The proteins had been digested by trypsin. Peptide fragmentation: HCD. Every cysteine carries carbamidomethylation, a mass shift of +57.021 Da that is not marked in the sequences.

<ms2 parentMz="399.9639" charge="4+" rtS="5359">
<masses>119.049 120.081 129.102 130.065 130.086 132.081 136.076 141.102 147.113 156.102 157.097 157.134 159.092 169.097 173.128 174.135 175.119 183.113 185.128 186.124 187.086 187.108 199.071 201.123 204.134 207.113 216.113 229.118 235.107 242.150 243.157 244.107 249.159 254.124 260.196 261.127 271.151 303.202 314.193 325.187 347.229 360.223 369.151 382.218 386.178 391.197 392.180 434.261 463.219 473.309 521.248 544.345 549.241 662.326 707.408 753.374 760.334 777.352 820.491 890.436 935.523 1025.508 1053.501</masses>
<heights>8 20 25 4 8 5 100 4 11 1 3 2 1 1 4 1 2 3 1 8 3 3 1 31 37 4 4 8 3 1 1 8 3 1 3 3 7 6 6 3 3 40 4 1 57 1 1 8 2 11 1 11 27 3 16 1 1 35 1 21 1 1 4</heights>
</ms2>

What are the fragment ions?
[(147.113, "y1 +K"), (204.134, "y2 +G"), (303.202, "y3 +V"), (360.223, "y4 +G"), (473.309, "y5 +I"), (544.345, "y6 +A"), (707.408, "y7 +Y"), (820.491, "y8 +I"), (935.523, "y9 +D"), (271.151, "b2 +RN"), (386.178, "b3 +D"), (549.241, "b4 +Y"), (662.326, "b5 +L"), (777.352, "b6 +D"), (890.436, "b7 +I"), (1053.501, "b8 +Y"), (129.102, "y1-18"), (130.086, "y1-17"), (186.124, "y2-18"), (187.108, "y2-17"), (254.124, "b2-17"), (369.151, "b3-17"), (243.157, "a2"), (521.248, "a4"), (1025.508, "a8"), (157.097, "int GV"), (157.134, "int AI-28"), (185.128, "int AI"), (201.123, "int LD-28"), (207.113, "int YA-28"), (229.118, "int LD"), (235.107, "int YA"), (242.150, "int AIG"), (392.180, "int DYL"), (463.219, "int DIYA"), (136.076, "imm(Y)")]

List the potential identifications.
RNDYLDIYAIGVGK [near certain]

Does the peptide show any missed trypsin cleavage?
1, after R1.

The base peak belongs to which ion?
m/z 136.076 is due to imm(Y), that is, the immonium ion of tyrosine.